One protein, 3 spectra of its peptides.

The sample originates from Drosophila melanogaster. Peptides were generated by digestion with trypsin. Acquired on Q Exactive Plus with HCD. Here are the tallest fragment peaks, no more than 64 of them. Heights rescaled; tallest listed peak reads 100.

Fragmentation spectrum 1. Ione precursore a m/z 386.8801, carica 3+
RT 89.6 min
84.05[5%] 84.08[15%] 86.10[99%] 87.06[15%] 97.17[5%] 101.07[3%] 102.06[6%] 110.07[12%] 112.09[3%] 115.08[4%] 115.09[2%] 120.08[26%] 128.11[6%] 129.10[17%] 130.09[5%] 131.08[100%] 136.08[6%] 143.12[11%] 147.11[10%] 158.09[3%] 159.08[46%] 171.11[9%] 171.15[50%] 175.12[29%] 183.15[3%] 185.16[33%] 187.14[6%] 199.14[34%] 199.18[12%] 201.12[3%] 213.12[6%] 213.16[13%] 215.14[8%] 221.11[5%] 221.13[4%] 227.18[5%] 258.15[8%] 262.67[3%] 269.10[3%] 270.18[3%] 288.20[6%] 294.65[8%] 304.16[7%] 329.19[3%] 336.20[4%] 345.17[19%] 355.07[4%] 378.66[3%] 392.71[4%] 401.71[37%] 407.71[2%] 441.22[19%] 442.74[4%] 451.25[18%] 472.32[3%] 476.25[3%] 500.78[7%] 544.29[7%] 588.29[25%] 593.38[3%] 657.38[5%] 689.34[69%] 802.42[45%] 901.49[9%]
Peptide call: SAVVITFHER
Confidence: 99%
Annotated peaks: 175.12 is y(1), 304.16 is y(2), 441.22 is y(3), 221.11 is y(3)²⁺, 588.29 is y(4), 294.65 is y(4)²⁺, 689.34 is y(5), 345.17 is y(5)²⁺, 802.42 is y(6), 401.71 is y(6)²⁺, 901.49 is y(7), 451.25 is y(7)²⁺, 500.78 is y(8)²⁺, 159.08 is b(2), 258.15 is b(3), 158.09 is y(1)-NH3, 392.71 is y(6)-H2O²⁺, 131.08 is a(2), 143.12 is AV-CO internal, 171.11 is AV internal, 171.15 is VV-CO internal, 185.16 is VI-CO internal, 187.14 is IT-CO internal, 199.14 is VV internal, 213.16 is VI internal, 215.14 is IT internal, 270.18 is AVV internal, 84.05 is immonium E-H2O, 86.10 is immonium L/I, 102.06 is immonium E, 110.07 is immonium H, 112.09 is immonium R-NH3, 120.08 is immonium F

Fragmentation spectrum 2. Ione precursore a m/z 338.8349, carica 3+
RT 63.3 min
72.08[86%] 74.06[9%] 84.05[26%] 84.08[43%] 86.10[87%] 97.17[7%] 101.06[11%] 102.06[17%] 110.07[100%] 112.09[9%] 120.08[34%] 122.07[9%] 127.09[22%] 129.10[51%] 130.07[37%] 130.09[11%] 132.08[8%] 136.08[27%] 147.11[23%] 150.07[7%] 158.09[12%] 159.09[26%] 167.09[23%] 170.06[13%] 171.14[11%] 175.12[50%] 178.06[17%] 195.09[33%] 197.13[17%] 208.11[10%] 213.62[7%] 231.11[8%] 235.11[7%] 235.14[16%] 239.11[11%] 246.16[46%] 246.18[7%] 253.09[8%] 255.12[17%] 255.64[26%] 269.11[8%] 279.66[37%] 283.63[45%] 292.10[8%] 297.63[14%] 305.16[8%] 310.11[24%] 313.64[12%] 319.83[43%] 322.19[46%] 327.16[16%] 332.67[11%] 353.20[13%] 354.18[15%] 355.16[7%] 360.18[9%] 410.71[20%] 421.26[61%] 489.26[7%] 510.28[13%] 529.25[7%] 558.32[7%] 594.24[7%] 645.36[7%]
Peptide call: GHDFHVFR
Confidence: 99%
Annotated peaks: 175.12 is y(1), 322.19 is y(2), 421.26 is y(3), 558.32 is y(4), 279.66 is y(4)²⁺, 353.20 is y(5)²⁺, 410.71 is y(6)²⁺, 319.83 is y(7)³⁺, 195.09 is b(2), 310.11 is b(3), 594.24 is b(5), 297.63 is b(5)²⁺, 158.09 is y(1)-NH3, 305.16 is y(2)-NH3, 292.10 is b(3)-H2O, 167.09 is a(2), 253.09 is HD internal, 72.08 is immonium V, 110.07 is immonium H, 112.09 is immonium R-NH3, 120.08 is immonium F

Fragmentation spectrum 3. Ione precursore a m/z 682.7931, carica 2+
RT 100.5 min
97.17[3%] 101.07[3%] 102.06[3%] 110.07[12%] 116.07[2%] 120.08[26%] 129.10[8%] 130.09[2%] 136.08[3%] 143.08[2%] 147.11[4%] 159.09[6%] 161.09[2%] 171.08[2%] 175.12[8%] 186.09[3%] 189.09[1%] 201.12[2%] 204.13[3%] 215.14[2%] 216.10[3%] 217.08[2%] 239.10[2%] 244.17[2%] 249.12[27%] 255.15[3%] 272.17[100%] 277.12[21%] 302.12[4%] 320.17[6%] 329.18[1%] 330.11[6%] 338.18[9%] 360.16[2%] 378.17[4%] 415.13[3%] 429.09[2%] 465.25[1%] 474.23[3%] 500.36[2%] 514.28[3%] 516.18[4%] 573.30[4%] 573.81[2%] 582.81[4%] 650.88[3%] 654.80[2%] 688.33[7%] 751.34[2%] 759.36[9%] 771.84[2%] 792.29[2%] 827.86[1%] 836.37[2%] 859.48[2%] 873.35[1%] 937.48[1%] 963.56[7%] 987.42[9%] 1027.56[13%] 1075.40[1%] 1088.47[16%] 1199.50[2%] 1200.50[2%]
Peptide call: FETC[Nethylmaleimide]ADVSDPR
Confidence: 99%
Annotated peaks: 175.12 is y(1), 272.17 is y(2), 474.23 is y(4), 573.30 is y(5), 688.33 is y(6), 759.36 is y(7), 987.42 is y(8), 1088.47 is y(9), 277.12 is b(2), 378.17 is b(3), 792.29 is b(6), 255.15 is y(2)-NH3, 1199.50 is y(10)-H2O, 360.16 is b(3)-H2O, 873.35 is b(7)-H2O, 1075.40 is b(9)-H2O, 249.12 is a(2), 302.12 is TC[Nethylmaleimide]-CO internal, 330.11 is TC[Nethylmaleimide] internal, 415.13 is C[Nethylmaleimide]AD internal, 516.18 is TC[Nethylmaleimide]AD internal, 102.06 is immonium E, 120.08 is immonium F, 1200.50 is y(10)-H2O iso1

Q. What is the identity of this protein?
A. Breast carcinoma-amplified sequence 3 homolog (rudhira, Q8SY41).

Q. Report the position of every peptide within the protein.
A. FETCADVSDPR (86-96), SAVVITFHER (259-268), GHDFHVFR (449-456).

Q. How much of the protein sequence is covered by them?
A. The coverage comes to 29 of 1122 residues, or 3%.